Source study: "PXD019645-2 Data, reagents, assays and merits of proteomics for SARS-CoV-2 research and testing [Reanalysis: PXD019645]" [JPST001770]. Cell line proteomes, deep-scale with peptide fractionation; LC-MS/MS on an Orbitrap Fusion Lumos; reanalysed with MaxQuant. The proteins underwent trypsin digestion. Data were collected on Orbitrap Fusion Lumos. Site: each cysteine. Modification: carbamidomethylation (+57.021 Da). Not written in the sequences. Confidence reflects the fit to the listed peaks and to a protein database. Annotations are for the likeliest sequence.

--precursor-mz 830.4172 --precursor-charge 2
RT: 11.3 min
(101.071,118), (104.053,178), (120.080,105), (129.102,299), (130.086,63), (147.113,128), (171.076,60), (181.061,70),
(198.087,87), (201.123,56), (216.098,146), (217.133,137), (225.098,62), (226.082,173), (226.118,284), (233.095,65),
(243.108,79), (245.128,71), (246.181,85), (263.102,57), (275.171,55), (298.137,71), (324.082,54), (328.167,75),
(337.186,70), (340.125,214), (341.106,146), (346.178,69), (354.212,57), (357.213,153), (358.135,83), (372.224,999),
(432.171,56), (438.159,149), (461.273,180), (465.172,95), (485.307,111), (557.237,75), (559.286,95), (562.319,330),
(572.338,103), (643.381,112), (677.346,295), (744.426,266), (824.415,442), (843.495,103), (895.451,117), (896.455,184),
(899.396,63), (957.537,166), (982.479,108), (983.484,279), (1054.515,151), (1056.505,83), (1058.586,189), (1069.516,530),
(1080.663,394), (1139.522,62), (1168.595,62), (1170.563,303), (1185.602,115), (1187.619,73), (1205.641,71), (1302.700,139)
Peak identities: 147.11 -> y1 +K; 275.17 -> y2 +Q; 372.22 -> y3 +P; 485.31 -> y4 +L; 572.34 -> y5 +S; 643.38 -> y6 +A; 744.43 -> y7 +T; 843.50 -> y8 +V; 957.54 -> y9 +N; 1058.59 -> y10 +T; 1205.64 -> y11 +F; 1302.70 -> y12 +P; 243.11 -> b2 +QN; 358.14 -> b3 +D; 129.10 -> y1-18; 130.09 -> y1-17; 354.21 -> y3-18; 225.10 -> b2-18; 226.08 -> b2-17; 340.13 -> b3-18; 341.11 -> b3-17; 438.16 -> b4-17; 899.40 -> b8-17; 101.07 -> a1; 328.17 -> int PFT-18; 346.18 -> int PFT; 559.29 -> int PFTNV; 120.08 -> immonium F
Leading candidate: QNDPFTNVTASLPQK
Confidence: secure, 99%
Competing matches: -
PTMs: none
Molecular formula: C72H114N20O25
Error: -3.9 ppm
Neutral mass: 1658.820 Da